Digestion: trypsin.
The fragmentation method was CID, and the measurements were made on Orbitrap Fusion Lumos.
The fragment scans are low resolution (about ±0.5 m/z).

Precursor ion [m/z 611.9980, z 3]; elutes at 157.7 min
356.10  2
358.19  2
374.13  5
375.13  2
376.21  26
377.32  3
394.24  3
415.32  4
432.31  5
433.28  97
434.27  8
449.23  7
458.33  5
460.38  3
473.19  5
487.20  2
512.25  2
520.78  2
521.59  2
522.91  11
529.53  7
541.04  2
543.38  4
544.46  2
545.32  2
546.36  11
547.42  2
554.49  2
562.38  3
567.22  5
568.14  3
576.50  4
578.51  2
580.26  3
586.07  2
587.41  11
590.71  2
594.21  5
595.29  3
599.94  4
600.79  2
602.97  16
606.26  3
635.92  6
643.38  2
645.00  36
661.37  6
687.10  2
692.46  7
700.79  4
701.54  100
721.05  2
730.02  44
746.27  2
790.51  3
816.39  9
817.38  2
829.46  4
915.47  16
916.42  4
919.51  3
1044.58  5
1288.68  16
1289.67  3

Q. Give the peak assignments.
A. 376.21: y1, 433.28: y2, 546.36: y3, 661.37: y4, 790.51: y5, 919.51: y6, 460.38: y6²⁺, 543.38: b3, 816.39: b6, 915.47: b7, 458.33: b7²⁺, 1044.58: b8, 522.91: b8²⁺, 587.41: b9²⁺, 1288.68: b10, 645.00: b10²⁺, 701.54: b11²⁺, 730.02: b12²⁺, 415.32: y2-H2O, 449.23: b7-H2O²⁺, 635.92: b10-H2O²⁺, 692.46: b11-H2O²⁺, 377.32: y1 iso1, 434.27: y2 iso1, 547.42: y3 iso1, 817.38: b6 iso1, 916.42: b7 iso1, 1289.67: b10 iso1

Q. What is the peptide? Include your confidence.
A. [+229.1629]-VDVDGTVEEDLGK[+229.1629] (99%)

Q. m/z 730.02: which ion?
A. The ion b12²⁺ accounts for m/z 730.02: the first 12 residues (VDVDGTVEEDLG), charge 2+.

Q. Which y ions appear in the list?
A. y1, y2, y3, y4, y5 and y6.

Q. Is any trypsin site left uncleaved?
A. There are none.